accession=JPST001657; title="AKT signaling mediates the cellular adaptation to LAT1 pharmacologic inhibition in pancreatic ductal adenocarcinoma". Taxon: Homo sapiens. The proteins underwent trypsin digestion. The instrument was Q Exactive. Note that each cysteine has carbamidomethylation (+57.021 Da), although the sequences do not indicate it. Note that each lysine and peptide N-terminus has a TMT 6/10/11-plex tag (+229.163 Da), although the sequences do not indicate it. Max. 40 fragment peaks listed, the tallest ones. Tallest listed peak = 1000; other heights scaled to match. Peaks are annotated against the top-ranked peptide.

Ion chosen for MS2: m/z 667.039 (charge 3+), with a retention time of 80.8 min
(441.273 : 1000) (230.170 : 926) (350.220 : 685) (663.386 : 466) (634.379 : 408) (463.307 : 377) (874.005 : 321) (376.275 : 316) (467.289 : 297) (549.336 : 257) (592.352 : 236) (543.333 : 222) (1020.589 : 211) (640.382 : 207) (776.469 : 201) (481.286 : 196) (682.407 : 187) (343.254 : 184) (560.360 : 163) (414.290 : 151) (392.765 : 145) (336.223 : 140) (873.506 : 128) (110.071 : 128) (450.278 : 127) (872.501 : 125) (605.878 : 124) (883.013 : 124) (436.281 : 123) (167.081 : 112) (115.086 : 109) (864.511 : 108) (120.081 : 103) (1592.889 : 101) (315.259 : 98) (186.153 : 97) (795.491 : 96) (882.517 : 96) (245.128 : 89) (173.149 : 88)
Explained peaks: 120.081 -> Imm-F; 230.170 -> tag ion; 245.128 -> int PF; 315.259 -> a1; 343.254 -> b1; 350.220 -> b4^2; 376.275 -> y1; 414.290 -> b2; 441.273 -> b6-H3PO4^2; 463.307 -> y2; 543.333 -> b3; 592.352 -> y3; 634.379 -> precursor-H3PO4^3; 663.386 -> y4; 682.407 -> b4-NH3; 776.469 -> y5; 795.491 -> b5-NH3; 1020.589 -> y7
Candidate: LAERLS[Phospho]PFLAESK - 99%
Modifications: phosphorylation on S6
Calculated mass: 1998.0957 Da
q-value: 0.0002
Source protein: Trinucleotide repeat-containing gene 18 protein (TNRC18, O15417)
Observed mass: 1998.095 Da
Order not shown by the fragments: L5-S6, P7-F8